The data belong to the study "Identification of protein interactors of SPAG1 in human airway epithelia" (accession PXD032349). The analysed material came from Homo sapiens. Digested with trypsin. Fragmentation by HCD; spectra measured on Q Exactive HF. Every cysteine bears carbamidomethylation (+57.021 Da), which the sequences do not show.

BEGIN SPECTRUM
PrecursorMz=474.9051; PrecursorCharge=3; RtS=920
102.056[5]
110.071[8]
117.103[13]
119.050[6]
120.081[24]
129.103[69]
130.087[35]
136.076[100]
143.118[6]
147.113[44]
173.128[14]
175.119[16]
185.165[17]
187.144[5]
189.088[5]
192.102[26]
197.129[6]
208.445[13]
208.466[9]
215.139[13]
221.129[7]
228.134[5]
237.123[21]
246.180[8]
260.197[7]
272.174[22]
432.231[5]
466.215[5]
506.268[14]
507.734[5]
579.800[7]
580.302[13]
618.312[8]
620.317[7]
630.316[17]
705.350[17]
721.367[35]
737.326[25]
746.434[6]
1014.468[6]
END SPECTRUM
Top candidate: YTFHDREEVVK
Match probability: 0.99
Elemental formula: C64H95N17O20
Calculated monoisotopic mass: 1421.6939 Da
Precursor error: -0.3 ppm
Matched intensity: 55%
Bond coverage: 6 of 10
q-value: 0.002
Protein: Dynein axonemal heavy chain 6 (DNAH6, Q9C0G6)
Protein positions: 170-180
Species: Homo sapiens
Precursor neutral mass: 1421.693 Da
Order taken from the database: H4-E8
Peak labels:
- imm E, 102.06
- imm H, 110.07
- imm F, 120.08
- y1-H2O+, 129.10
- y1-NH3+, 130.09
- imm Y, 136.08
- y1+, 147.11
- y3++, 173.13
- a2+, 237.12
- y2+, 246.18
- b7-H2O++, 466.22
- y8++, 506.27
- y9++, 579.80
- y10++, 630.32